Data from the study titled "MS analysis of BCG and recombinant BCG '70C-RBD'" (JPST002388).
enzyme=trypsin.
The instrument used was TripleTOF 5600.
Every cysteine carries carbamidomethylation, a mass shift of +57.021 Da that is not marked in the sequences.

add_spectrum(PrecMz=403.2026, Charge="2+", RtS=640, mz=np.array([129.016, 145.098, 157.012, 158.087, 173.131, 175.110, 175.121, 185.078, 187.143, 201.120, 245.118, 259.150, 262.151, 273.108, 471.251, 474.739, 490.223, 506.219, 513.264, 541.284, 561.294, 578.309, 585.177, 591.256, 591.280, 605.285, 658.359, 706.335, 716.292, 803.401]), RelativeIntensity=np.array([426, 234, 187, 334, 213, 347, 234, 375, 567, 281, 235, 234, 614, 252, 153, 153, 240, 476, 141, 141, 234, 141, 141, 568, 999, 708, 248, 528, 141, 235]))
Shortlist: {"VTVEDSR": "90%"}
Mods: none | Molecular formula: C32H56N10O14 | Precursor mass error: -8.8 ppm | Cleavages seen: 5 of 6 | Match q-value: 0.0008 | Measured neutral mass: 804.391 Da | Residues whose order the peaks leave open: E4-D5
Labelled peaks: y1 at 175.12 | y2 at 262.15 | y4 at 506.22 | y5 at 605.29 | y6 at 706.34 | b2 at 201.12 | a2 at 173.13